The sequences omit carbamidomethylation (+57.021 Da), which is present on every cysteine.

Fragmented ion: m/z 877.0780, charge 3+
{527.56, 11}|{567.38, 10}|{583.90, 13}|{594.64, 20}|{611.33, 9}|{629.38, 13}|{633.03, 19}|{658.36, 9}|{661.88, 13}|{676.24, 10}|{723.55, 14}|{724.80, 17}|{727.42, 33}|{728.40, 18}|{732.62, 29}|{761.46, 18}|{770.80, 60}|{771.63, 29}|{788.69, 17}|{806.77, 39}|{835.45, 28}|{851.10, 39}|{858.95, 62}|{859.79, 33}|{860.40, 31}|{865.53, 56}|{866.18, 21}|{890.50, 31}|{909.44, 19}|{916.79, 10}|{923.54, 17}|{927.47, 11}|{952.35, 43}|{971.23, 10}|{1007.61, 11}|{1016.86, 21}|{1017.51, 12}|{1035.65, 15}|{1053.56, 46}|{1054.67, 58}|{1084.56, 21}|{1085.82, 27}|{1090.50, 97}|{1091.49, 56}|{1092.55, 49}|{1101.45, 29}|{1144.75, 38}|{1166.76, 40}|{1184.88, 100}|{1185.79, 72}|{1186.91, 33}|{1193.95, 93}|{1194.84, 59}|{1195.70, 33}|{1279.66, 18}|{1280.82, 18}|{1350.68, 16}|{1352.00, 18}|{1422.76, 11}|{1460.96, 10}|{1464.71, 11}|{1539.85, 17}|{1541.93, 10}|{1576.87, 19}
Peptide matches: {"SVS[Formyl]CHQSLYPYLLYYCHSVPK": "30%", "S[Formyl]VSCHQSLYPYLLYYCHSVPK": "30%", "[Formyl]-SVSCHQSLYPYLLYYCHSVPK": "25%"}
Observed mass: 2628.212 Da
Explained peaks (top candidate): 527.56 (y8++), 567.38 (y5), 583.90 (y9++), 594.64 (b10++), 676.24 (b11++), 723.55 (b12-H2O++ or y17+++), 727.42 (y6), 728.40 (y6 13C), 732.62 (b12++), 761.46 (y12-H2O++), 770.80 (y12++), 890.50 (y7), 909.44 (b8-H2O), 927.47 (b8), 952.35 (y15++ or b15++), 1053.56 (y8), 1084.56 (y17++), 1090.50 (b9), 1091.49 (b9 13C), 1166.76 (y9), 1193.95 (b19++), 1279.66 (y10), 1280.82 (y10 13C), 1350.68 (b11), 1539.85 (y12), 1576.87 (b13)

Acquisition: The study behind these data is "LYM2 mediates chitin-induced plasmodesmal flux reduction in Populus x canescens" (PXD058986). Source species: Populus tremula x Populus alba. The sample: strain: INRA 717-1B4; material: leaf; extract: chitin bead affinity pull-down, SDS-PAGE gel slice in-gel tryptic digest. Proteins were subjected to digestion with trypsin. The experiment used LTQ Orbitrap Velos as its mass spectrometer. Expect fragment mass errors of up to 0.5 m/z.